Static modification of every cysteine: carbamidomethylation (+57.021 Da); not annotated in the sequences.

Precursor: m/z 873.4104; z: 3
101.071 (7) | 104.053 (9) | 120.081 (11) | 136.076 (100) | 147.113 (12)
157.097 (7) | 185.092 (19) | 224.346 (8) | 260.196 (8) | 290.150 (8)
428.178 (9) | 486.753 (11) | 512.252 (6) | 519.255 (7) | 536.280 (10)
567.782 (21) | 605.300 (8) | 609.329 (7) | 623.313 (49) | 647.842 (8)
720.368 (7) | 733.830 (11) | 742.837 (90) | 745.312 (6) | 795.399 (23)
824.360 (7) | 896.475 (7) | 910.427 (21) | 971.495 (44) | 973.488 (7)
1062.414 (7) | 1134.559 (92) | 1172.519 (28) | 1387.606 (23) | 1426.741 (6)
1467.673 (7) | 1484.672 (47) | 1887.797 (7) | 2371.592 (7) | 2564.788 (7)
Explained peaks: 147.113 y1 +K, 260.196 y2 +L, 609.329 y5 +ADY, 795.399 y6 +W, 910.427 y7 +D, 1172.519 y9 +DF, 1387.606 y11 +SQ, 1484.672 y12 +P, 742.837 y12++, 824.360 y13++ +Y, 536.280 b5, 623.313 b6 +S, 720.368 b7 +P, 971.495 b10 +PPG, 1134.559 b11 +Y, 567.782 b11++, 733.830 y12-H2O++, 519.255 b5-NH3, 605.300 b6-H2O, 896.475 b9-H2O, 157.097 int SP-CO, 185.092 int SP, 428.178 int PSQD, 512.252 int PPPGY, 101.071 Imm-Q, 120.081 Imm-F, 136.076 Imm-Y
Shortlist:
1) N[Deamidated]GLHISPPPGYPSQDFDWADYLK, probability 99%
Matched intensity: 87%
Protein match: Scm-like with four MBT domains protein 1 (SFMBT1, Q9UHJ3)
Protein positions: 341-363
Protein's organism: Homo sapiens
Precursor neutral mass: 2617.209 Da
Order taken from the database: N1-I5, P8-G10, S13-Q14, D15-F16, A19-Y21

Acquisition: The sample was taken from Homo sapiens. Experimental condition: material: cells; strain: 143B.TK- and its rho0 derivative (mixed); method: SILAC labelling, Q Exactive; silac mix: rho0 cells versus parental 143B.TK- cells. The proteins had been digested by trypsin. How were the ions fragmented? By HCD.